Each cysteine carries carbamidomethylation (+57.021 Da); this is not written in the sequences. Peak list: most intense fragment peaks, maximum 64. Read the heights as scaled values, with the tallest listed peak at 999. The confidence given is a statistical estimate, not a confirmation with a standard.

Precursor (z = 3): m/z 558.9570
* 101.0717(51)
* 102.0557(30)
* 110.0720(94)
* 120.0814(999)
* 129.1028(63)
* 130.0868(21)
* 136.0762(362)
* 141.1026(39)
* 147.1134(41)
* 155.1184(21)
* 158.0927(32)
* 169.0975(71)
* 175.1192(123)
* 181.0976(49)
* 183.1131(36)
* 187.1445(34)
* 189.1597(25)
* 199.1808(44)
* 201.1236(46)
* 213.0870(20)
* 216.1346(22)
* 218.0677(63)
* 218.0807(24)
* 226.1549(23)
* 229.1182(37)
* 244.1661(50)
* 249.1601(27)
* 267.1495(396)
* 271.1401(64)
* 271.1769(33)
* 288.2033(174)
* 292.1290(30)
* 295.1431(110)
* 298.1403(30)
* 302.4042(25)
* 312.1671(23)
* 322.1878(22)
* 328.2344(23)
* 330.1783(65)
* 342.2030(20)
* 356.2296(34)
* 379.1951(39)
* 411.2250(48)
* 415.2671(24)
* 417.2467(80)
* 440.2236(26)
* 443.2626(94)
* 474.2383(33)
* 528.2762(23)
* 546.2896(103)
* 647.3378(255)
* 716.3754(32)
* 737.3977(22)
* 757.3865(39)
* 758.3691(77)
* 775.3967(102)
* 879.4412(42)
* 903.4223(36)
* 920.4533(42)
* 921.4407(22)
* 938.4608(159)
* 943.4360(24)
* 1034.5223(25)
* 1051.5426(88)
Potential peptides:
1) FFSK[+114.0429]IYQTEELR (99%)
Mods: a diglycine remnant of ubiquitin on K4 | Elemental formula: C77H115N19O23 | Precursor mass error: +4.7 ppm | Intensity explained: 74% | Backbone bonds with an ion: 9 of 11 | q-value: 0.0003 | Neutral mass: 1673.849 Da | Stretches of unproven order: S3-K4
Ions assigned:
101.07: imm(Q)
102.06: imm(E)
120.08: imm(F)
136.08: imm(Y)
158.09: y1-NH3
175.12: y1
267.15: a2
271.18: y2-NH3
288.20: y2
292.13: internal YQ
295.14: b2
312.17: internal SK[+114.0429]-H2O
328.23: internal K[+114.0429]I-CO
330.18: internal SK[+114.0429]
356.23: internal K[+114.0429]I
379.20: y6-H2O^2+
417.25: y3
443.26: internal SK[+114.0429]I
528.28: y4-H2O
546.29: y4
647.34: y5
737.40: b5
757.39: y6-H2O
758.37: y6-NH3
775.40: y6
920.45: y7-H2O
921.44: y7-NH3
938.46: y7
1034.52: y8-NH3
1051.54: y8

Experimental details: The biological source of the sample is Homo sapiens. Sample conditions: strain: U2OS; material: cells; treatment: MG132 (proteasome inhibitor); dose: 10 µM; time: 4 h; medium: DMEM with 10% fetal bovine serum; extract: diGly (K-ε-GG) antibody enrichment; fraction: pool P2. Cleavage enzyme: trypsin. Note that the data were acquired on Q Exactive with HCD fragmentation.